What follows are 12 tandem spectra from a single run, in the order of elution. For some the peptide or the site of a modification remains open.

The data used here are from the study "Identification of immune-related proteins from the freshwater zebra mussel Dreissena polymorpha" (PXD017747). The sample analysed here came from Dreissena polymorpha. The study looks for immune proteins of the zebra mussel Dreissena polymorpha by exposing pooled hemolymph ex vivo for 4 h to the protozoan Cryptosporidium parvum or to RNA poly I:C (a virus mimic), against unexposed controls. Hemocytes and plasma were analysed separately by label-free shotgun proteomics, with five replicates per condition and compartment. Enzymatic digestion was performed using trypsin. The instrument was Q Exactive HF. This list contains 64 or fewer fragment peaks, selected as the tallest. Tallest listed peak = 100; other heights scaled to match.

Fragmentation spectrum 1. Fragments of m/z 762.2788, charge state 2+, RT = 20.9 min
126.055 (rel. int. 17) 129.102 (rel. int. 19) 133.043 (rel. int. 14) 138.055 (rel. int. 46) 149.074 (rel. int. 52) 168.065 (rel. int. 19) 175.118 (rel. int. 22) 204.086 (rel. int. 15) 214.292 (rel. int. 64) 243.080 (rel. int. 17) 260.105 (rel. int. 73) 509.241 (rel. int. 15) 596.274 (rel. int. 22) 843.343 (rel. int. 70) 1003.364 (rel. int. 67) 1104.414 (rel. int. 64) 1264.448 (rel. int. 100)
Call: MQC[Carbamidomethyl]TC[Carbamidomethyl]SC[Carbamidomethyl]SGNYR - 99%
Intensity explained: 67%
Bonds covered: 7 of 11
Peak labels: 133.043 imm(C(cam)) | 175.118 y1 | 243.080 b2-17 | 260.105 b2 | 509.241 y4 | 596.274 y5 | 843.343 y7 | 1003.364 y8 | 1104.414 y9 | 1264.448 y10

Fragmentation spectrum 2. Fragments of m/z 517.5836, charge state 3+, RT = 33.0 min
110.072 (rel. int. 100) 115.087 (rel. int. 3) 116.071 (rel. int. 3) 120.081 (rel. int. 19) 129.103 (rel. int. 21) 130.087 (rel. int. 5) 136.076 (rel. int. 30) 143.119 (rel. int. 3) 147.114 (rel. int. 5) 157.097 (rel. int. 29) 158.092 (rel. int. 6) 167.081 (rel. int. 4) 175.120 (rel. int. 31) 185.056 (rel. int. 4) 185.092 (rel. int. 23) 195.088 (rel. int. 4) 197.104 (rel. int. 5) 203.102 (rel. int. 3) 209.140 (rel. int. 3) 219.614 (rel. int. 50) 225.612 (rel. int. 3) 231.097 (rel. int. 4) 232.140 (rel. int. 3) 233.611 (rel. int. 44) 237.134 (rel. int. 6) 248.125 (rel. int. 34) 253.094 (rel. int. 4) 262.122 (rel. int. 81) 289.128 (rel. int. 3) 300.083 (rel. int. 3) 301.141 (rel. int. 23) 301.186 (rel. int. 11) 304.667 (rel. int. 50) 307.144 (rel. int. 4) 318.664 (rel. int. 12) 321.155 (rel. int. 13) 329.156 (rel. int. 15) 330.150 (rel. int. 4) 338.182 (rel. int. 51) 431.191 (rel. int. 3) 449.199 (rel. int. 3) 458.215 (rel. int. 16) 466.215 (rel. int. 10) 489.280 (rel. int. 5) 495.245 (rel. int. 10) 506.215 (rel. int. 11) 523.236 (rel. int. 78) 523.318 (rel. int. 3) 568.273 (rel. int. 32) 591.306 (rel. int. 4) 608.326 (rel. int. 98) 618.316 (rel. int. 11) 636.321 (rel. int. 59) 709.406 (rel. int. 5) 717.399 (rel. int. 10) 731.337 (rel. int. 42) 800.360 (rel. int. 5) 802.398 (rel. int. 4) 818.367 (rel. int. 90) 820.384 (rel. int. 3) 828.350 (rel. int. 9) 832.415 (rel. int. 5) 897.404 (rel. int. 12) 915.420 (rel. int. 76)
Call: GRDHGLPSYTEYR - 99%
Intensity explained: 77%
Bonds covered: 9 of 12
Peak labels: 110.072 imm(H) | 136.076 imm(Y) | 157.097 int PS-28 | 158.092 y1-17 | 167.081 int PS-18 | 175.120 y1 | 185.092 int PS | 195.088 int HG | 197.104 b2-17 | 203.102 int TE-28 | 231.097 int TE | 233.611 b4^2+ | 253.094 int DH | 262.122 b5^2+ | 318.664 b6^2+ | 321.155 y2-17 | 329.156 b3 | 338.182 y2 | 458.215 y7^2+ | 466.215 b4 | 495.245 a5 | 506.215 b5-17 | 523.236 b5 | 568.273 y4 | 608.326 a6 | 618.316 b6-18 | 636.321 b6 | 731.337 y5 | 800.360 y6-18 | 802.398 b8-18 | 818.367 y6 | 897.404 y7-18 | 915.420 y7

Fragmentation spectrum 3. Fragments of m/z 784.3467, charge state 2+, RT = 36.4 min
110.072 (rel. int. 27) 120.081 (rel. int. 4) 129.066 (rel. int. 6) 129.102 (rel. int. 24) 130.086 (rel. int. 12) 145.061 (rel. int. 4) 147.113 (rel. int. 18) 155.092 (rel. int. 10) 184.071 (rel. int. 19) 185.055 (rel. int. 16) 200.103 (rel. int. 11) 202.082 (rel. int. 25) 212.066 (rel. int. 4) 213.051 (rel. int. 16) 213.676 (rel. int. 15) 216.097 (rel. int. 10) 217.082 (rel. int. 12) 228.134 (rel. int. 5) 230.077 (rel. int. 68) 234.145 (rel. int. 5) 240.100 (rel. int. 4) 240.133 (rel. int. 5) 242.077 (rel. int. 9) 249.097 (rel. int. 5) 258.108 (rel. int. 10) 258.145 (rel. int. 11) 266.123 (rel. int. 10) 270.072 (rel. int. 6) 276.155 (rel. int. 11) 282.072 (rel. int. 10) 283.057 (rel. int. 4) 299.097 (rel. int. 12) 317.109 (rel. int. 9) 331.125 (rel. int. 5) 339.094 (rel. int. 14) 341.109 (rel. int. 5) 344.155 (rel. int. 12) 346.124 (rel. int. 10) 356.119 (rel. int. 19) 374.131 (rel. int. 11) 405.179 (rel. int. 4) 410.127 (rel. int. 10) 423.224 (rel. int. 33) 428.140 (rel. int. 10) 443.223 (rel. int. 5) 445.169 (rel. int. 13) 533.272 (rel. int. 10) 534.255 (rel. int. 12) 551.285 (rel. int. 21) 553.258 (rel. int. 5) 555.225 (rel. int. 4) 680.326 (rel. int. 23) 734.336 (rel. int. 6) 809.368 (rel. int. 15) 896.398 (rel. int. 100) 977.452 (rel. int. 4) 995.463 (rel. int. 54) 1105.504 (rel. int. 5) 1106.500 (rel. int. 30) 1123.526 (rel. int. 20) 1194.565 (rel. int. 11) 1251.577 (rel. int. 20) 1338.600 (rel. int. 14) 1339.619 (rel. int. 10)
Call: NDSGAQVSEEQFEK - 99%
Intensity explained: 77%
Bonds covered: 12 of 13
Peak labels: 120.081 imm(F) | 129.066 int GA | 129.102 y1-18 | 130.086 y1-17 | 145.061 int SG | 147.113 y1 | 200.103 int AQ | 202.082 a2 | 212.066 b2-18 | 213.051 b2-17 | 216.097 int SGA | 217.082 int SE | 228.134 int QV | 230.077 b2 | 240.100 int EQ-18 | 258.108 int EQ | 258.145 y2-18 | 276.155 y2 | 299.097 b3-18 | 317.109 b3 | 331.125 int DSGA | 344.155 int SGAQ | 346.124 int SEE | 356.119 b4-18 | 374.131 b4 | 405.179 int EQF | 423.224 y3 | 428.140 b5-17 | 445.169 b5 | 533.272 y4-18 | 534.255 y4-17 | 551.285 y4 | 553.258 y9-18^2+ | 680.326 y5 | 809.368 y6 | 896.398 y7 | 977.452 y8-18 | 995.463 y8 | 1106.500 y9-17 | 1123.526 y9 | 1194.565 y10 | 1251.577 y11

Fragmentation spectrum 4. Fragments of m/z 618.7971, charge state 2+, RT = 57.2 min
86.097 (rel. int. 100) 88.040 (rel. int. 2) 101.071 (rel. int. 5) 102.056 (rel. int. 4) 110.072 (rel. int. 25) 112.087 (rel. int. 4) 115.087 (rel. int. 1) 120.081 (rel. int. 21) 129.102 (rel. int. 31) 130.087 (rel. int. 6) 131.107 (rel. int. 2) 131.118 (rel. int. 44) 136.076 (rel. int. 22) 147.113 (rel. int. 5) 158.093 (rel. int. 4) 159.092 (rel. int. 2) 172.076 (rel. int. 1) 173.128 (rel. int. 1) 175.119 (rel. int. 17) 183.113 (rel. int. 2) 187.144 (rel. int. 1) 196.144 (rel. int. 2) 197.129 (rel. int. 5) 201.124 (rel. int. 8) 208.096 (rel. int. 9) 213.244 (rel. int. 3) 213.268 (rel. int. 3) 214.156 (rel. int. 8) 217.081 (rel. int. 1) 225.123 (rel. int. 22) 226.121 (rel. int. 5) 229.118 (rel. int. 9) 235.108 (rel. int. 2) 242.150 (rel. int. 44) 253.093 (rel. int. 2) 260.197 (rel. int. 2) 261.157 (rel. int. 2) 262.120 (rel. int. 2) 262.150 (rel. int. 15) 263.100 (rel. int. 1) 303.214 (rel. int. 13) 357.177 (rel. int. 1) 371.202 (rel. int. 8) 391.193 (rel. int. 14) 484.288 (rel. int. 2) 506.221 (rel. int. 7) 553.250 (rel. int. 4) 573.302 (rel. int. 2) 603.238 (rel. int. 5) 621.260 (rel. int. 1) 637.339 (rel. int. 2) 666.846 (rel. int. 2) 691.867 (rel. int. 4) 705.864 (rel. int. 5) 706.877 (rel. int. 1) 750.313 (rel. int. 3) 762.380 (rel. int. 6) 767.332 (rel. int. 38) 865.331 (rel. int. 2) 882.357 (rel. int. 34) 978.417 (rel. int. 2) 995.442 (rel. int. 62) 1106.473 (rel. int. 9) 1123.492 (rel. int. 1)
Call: LQLDFNDESR - 99%
Intensity explained: 66%
Bonds covered: 8 of 9
Peak labels: 86.097 imm(L/I) | 88.040 imm(D) | 101.071 imm(Q) | 102.056 imm(E) | 112.087 imm(R-17) | 120.081 imm(F) | 158.093 y1-17 | 175.119 y1 | 201.124 int LD-28 | 214.156 a2 | 217.081 int ES | 225.123 b2-17 | 229.118 int LD | 235.108 int DF-28 | 242.150 b2 | 262.120 int FN | 262.150 y2 | 263.100 int DF | 357.177 int QLD | 391.193 y3 | 506.221 y4 | 553.250 y9-18^2+ | 603.238 y5-17 | 767.332 y6 | 865.331 y7-17 | 882.357 y7 | 978.417 y8-17 | 995.442 y8 | 1106.473 y9-17 | 1123.492 y9

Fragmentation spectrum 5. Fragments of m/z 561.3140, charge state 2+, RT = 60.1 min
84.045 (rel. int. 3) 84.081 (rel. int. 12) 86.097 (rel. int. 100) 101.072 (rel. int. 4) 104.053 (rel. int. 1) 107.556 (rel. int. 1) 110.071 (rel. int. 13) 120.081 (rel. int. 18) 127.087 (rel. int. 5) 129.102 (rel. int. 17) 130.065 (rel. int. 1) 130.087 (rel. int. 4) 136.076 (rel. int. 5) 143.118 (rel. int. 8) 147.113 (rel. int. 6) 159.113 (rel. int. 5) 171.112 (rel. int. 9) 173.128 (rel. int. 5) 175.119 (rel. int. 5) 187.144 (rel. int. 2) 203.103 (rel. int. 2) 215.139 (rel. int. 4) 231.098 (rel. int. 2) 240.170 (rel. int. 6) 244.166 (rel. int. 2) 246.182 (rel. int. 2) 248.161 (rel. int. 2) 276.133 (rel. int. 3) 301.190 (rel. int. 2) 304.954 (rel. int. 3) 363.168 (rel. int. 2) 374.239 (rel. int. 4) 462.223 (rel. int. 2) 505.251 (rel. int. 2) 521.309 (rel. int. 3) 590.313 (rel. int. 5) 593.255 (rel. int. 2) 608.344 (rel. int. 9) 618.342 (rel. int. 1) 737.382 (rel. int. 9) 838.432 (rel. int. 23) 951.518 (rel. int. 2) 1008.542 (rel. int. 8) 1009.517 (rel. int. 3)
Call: LGITESFQVK - 99%
Intensity explained: 78%
Bonds covered: 9 of 9
Peak labels: 84.045 imm(E-18) | 84.081 imm(K-17) | 86.097 imm(L/I) | 101.072 imm(Q) | 120.081 imm(F) | 129.102 y1-18 | 130.087 y1-17 | 143.118 a2 | 147.113 y1 | 171.112 b2 | 187.144 int IT-28 | 203.103 int TE-28 | 215.139 int IT | 231.098 int TE | 246.182 y2 | 276.133 int FQ | 363.168 int SFQ | 374.239 y3 | 521.309 y4 | 608.344 y5 | 737.382 y6 | 838.432 y7 | 951.518 y8 | 1008.542 y9

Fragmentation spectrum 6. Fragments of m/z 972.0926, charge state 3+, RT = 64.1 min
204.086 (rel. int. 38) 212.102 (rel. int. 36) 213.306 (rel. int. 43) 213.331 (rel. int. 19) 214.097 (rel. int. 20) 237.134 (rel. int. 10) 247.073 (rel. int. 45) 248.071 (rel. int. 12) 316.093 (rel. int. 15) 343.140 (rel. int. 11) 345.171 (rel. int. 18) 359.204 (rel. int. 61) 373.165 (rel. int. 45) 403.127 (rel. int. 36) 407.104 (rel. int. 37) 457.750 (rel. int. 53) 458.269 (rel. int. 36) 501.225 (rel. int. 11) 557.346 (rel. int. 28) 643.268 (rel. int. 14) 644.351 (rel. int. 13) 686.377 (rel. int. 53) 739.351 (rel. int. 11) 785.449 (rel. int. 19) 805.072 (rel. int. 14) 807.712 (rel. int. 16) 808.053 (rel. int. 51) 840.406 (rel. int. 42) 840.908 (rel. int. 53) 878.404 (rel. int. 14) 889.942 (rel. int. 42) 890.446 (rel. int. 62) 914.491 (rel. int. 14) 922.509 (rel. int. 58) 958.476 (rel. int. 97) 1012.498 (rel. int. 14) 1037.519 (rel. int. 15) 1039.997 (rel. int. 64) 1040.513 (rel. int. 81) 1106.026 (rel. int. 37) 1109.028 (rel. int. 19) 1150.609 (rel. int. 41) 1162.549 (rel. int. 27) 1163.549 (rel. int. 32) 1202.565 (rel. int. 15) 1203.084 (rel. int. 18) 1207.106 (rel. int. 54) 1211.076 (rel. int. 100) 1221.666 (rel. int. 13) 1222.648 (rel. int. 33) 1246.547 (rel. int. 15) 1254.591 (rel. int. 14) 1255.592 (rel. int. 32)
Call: MDC[Carbamidomethyl]SPNMYHVASEYTVDRNPVWSR - 90%
Intensity explained: 40%
Bonds covered: 10 of 23
Peak labels: 247.073 b2 | 343.140 int PNM | 407.104 b3 | 457.750 y7^2+ | 643.268 int PNMYH | 644.351 y5 | 840.406 y14^2+ | 840.908 y14^2+ M+1 | 889.942 y15^2+ | 890.446 y15^2+ M+1 | 914.491 y7 | 958.476 y16^2+ | 1012.498 y8-17 | 1039.997 y17^2+ | 1162.549 y19^2+ | 1202.565 y20-17^2+ | 1211.076 y20^2+ | 1254.591 y21^2+
Probable second peptide in the scan: WWQPVHGGEGKDQWALDHVEVVPSR, charge 3, m/z 971.48; its peaks: 359.204 y3 | 373.165 b2 | 458.269 y4 | 501.225 b3 | 686.377 y6 | 785.449 y7 | 922.509 y8

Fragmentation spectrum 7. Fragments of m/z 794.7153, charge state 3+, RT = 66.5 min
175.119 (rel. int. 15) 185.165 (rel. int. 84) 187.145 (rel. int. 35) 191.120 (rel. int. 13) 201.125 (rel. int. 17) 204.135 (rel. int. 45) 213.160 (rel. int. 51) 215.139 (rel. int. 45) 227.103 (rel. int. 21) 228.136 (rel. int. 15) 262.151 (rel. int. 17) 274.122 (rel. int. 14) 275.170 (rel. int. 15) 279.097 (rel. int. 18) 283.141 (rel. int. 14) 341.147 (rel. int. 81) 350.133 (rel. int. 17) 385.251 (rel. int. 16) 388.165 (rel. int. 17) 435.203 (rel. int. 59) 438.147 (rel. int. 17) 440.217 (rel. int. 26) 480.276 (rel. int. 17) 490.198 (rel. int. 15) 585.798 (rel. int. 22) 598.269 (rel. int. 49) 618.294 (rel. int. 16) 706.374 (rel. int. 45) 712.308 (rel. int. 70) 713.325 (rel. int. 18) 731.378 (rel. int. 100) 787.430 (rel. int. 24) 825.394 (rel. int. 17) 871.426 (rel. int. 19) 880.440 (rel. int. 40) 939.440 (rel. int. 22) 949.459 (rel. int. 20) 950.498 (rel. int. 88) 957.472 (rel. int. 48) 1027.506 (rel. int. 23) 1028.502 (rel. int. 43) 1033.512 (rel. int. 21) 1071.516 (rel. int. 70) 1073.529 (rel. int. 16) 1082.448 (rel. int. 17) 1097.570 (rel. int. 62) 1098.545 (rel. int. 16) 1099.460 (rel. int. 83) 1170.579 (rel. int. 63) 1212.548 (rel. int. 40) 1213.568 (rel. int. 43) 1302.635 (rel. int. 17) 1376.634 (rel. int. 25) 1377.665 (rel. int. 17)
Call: KITC[Carbamidomethyl]DLPENVIC[Carbamidomethyl]NINYC[Carbamidomethyl]AGK - 99%
Intensity explained: 64%
Bonds covered: 13 of 19
Peak labels: 185.165 int VI-28 | 187.145 int IT-28 | 204.135 y2 | 213.160 int VI | 215.139 int IT | 227.103 int PE | 228.136 int NI | 274.122 int IC[Carbamidomethyl] | 275.170 y3 | 341.147 int PEN | 388.165 int IC[Carbamidomethyl]N | 435.203 y4 | 438.147 int NYC[Carbamidomethyl] | 440.217 int PENV | 490.198 int ITC[Carbamidomethyl]D | 585.798 b10^2+ | 598.269 y5 | 618.294 b5 | 712.308 y6 | 713.325 y12^2+ | 731.378 b6 | 825.394 y7 | 939.440 y8 | 957.472 b8 | 1071.516 b9 | 1082.448 y9-17 | 1099.460 y9 | 1170.579 b10 | 1212.548 y10

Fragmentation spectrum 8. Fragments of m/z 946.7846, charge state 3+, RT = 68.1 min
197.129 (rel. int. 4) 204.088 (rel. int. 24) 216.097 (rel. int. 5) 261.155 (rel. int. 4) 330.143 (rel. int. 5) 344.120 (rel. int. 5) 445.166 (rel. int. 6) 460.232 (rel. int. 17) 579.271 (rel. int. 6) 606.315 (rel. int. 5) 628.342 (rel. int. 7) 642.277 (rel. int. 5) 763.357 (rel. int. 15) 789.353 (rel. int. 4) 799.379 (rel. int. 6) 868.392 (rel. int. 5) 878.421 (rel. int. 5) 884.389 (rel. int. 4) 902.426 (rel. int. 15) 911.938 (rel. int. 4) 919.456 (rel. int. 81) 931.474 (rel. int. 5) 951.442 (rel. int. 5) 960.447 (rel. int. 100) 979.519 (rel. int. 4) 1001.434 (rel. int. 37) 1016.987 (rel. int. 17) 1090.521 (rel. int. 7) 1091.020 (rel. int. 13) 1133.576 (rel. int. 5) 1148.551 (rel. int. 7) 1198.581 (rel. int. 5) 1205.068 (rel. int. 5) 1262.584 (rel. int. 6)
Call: LTTNNDFLPSGGAGC[Carbamidomethyl]IVSDPSRPC[Carbamidomethyl]FR - 90%
Intensity explained: 66%
Bonds covered: 6 of 25
Peak labels: 197.129 b2-18 | 216.097 int TN | 330.143 int TNN | 344.120 int NND | 445.166 int TNND | 460.232 y7^2+ | 579.271 y4 | 642.277 b6-17 | 902.426 b8-17 | 919.456 b8 | 951.442 y18-18^2+ | 960.447 y18^2+ | 1016.987 y19^2+ | 1090.521 y20^2+ | 1091.020 y20^2+ M+1 | 1205.068 y22^2+

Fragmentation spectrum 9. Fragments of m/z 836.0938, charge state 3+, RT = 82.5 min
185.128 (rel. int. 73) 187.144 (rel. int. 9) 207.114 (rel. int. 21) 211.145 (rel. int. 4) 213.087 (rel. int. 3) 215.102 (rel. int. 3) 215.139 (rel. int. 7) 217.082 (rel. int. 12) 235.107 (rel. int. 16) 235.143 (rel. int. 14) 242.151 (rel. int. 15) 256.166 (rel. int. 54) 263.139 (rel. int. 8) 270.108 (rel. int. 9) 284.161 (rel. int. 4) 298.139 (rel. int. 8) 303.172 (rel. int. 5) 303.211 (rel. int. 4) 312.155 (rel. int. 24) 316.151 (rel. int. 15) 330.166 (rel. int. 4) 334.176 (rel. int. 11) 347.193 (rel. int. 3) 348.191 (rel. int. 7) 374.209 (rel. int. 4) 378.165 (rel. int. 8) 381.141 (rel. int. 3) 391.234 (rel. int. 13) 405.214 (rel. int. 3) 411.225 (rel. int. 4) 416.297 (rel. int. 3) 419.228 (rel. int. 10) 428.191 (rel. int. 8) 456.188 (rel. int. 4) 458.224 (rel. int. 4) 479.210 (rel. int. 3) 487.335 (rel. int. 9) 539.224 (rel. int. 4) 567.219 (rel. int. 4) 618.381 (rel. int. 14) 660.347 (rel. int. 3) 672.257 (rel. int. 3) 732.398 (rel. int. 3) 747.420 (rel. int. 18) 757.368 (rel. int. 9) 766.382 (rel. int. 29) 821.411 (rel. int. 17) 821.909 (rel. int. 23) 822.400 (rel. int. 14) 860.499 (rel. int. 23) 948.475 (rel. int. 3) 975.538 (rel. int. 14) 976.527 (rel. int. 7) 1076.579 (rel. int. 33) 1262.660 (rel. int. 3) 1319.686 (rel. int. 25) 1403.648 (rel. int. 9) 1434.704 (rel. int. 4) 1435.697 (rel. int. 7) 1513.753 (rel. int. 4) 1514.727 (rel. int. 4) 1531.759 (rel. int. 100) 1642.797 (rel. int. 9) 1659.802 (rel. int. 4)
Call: ALAYVDTLQPDGWTDIEMALRK - 99%
Intensity explained: 88%
Bonds covered: 16 of 21
Peak labels: 185.128 b2 | 187.144 int TL-28 | 207.114 int AY-28 | 213.087 int PD | 215.102 int VD | 215.139 int TL | 217.082 int DT | 235.107 int AY | 235.143 int YV-28 | 242.151 int LQ | 256.166 b3 | 263.139 int YV | 270.108 int PDG | 298.139 int VDT-18 | 303.211 y2 | 312.155 int DTL-18 | 316.151 int VDT | 330.166 int DTL | 334.176 int AYV | 348.191 int LAY | 374.209 y6^2+ | 378.165 int YVD | 391.234 a4 | 416.297 y3 | 419.228 b4 | 456.188 int PDGW | 458.224 int DTLQ | 487.335 y4 | 618.381 y5 | 660.347 y11^2+ | 747.420 y6 | 757.368 y13-18^2+ | 766.382 y13^2+ | 821.411 y14-18^2+ | 821.909 y14-17^2+ | 860.499 y7 | 975.538 y8 | 1076.579 y9 | 1262.660 y10 | 1319.686 y11 | 1434.704 y12 | 1513.753 b14-18 | 1514.727 b14-17 | 1531.759 b14 | 1642.797 y14-17 | 1659.802 y14

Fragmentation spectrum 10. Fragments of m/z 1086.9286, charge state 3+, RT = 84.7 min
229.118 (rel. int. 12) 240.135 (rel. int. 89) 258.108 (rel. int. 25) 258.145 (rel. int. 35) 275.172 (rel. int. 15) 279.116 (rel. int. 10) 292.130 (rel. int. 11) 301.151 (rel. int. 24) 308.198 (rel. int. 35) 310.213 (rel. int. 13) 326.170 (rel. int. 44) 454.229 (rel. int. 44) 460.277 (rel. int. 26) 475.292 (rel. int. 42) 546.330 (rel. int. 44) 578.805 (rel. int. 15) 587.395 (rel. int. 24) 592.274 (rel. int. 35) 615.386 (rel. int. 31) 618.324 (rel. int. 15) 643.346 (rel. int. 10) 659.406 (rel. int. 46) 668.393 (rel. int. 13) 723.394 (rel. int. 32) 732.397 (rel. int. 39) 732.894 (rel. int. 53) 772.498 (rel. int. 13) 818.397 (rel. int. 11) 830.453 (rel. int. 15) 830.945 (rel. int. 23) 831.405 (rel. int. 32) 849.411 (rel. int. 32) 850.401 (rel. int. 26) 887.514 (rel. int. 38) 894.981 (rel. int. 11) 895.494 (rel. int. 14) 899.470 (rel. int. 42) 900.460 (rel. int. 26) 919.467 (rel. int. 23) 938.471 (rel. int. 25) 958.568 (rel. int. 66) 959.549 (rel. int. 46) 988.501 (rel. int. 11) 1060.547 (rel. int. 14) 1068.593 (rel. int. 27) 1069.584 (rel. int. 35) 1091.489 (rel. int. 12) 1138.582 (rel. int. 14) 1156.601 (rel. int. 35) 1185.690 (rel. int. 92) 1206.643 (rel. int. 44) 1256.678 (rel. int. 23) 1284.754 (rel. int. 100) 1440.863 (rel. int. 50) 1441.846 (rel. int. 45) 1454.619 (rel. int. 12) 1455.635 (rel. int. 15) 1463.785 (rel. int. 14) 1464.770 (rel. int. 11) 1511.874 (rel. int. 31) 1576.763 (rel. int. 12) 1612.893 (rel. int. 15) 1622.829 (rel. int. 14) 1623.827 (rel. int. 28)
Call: ESKKPVIMFLTDGEATAGVVVQADILASIQK - 90%
Intensity explained: 39%
Bonds covered: 12 of 30
Peak labels: 258.108 int GEA | 258.145 y2-17 | 275.172 y2 | 301.151 int ATAG | 310.213 int PVI | 475.292 y4 | 546.330 y5 | 659.406 y6 | 772.498 y7 | 887.514 y8 | 895.494 b8-18 | 938.471 b18^2+ | 958.568 y9 | 1068.593 y10-18 | 1069.584 y10-17 | 1185.690 y11 | 1284.754 y12 | 1440.863 y14 | 1511.874 y15

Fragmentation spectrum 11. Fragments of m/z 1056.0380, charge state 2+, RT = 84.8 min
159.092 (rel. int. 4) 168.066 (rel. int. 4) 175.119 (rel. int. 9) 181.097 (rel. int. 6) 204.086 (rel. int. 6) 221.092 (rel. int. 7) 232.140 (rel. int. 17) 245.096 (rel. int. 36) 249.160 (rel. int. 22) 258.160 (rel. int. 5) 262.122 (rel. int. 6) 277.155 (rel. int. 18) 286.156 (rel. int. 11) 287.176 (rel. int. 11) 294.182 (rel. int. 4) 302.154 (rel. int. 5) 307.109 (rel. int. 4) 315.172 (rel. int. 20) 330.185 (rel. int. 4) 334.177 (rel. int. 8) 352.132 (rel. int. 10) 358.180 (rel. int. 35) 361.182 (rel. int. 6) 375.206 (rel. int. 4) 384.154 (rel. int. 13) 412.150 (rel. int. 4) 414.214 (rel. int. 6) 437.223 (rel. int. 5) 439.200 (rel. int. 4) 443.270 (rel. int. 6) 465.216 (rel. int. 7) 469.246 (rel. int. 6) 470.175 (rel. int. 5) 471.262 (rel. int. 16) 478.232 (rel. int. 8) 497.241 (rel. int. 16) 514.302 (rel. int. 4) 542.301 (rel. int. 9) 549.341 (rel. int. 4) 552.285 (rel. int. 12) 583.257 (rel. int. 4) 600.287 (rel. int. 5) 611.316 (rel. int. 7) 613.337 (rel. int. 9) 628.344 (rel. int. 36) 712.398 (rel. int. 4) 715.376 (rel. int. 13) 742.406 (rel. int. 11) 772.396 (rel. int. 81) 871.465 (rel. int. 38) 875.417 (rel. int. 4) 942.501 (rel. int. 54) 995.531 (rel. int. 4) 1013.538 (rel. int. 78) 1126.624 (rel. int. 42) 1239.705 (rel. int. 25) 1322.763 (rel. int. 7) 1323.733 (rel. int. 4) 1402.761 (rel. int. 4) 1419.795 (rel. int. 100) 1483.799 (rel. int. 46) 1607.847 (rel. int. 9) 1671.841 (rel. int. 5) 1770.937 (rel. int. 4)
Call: LYYGMPM[Oxidation]SLAAVGLPGLEGR - 80% or LYYGMPM[Oxidation]LSAAVGLPGLEGR - 5%
The order of two neighbouring residues is in doubt.
Peak labels for the first candidate: 175.119 y1 | 232.140 y2 | 249.160 a2 | 277.155 b2 | 352.132 int YGM | 361.182 y3 | 384.154 int YYG | 469.246 a4 | 497.241 b4 | 611.316 y6-17 | 628.344 y6 | 742.406 y15^2+ | 1239.705 y13 | 1419.795 y15-64 | 1483.799 y15 | 1607.847 y17-64 | 1671.841 y17

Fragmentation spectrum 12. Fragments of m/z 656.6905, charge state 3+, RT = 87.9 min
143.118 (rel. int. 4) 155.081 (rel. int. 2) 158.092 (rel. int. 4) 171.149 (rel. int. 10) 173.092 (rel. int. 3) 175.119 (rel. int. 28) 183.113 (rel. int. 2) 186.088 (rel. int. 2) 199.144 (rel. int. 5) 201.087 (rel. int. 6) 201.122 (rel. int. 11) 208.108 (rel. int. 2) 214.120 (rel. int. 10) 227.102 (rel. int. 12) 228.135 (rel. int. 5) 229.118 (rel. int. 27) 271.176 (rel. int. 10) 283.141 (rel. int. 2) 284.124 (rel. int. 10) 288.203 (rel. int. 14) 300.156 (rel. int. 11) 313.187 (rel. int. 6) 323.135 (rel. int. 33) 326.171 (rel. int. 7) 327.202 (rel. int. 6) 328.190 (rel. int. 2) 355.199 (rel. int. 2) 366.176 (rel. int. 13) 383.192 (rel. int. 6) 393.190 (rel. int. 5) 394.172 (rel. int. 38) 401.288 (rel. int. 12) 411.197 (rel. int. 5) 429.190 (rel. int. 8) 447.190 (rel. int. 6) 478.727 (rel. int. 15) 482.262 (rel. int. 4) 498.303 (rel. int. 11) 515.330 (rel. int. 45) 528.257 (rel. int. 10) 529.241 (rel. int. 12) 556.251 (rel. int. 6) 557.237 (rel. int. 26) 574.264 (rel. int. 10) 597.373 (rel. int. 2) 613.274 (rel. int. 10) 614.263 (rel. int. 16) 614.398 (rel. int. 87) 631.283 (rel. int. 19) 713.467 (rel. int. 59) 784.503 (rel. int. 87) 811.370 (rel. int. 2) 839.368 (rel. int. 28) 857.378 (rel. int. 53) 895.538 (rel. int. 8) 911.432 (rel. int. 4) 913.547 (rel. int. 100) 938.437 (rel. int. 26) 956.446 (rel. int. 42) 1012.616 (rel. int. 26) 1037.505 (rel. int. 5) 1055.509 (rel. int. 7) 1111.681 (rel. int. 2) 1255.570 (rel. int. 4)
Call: QPNAYGPEVVEAVVNIIR - 99%
Intensity explained: 92%
Bonds covered: 13 of 17
Peak labels: 155.081 int GP | 158.092 y1-17 | 171.149 int VV-28 | 173.092 int EA-28 | 175.119 y1 | 186.088 int NA | 199.144 int VV | 201.087 int EA | 201.122 int EV-28 | 208.108 b2-18 | 214.120 int VN | 227.102 int PE | 228.135 int NI | 229.118 int EV | 271.176 y2-17 | 283.141 int PNA | 284.124 int GPE | 288.203 y2 | 300.156 int VEA | 313.187 int VVN | 323.135 b3-17 | 326.171 int PEV | 327.202 int VNI | 383.192 int GPEV | 393.190 b4-18 | 394.172 b4-17 | 401.288 y3 | 411.197 b4 | 447.190 int YGPE | 498.303 y4-17 | 515.330 y4 | 556.251 b5-18 | 557.237 b5-17 | 574.264 b5 | 597.373 y5-17 | 613.274 b6-18 | 614.263 b6-17 | 614.398 y5 | 631.283 b6 | 713.467 y6 | 784.503 y7 | 839.368 b8-18 | 857.378 b8 | 895.538 y8-18 | 913.547 y8 | 938.437 b9-18 | 956.446 b9 | 1012.616 y9 | 1037.505 b10-18 | 1055.509 b10 | 1111.681 y10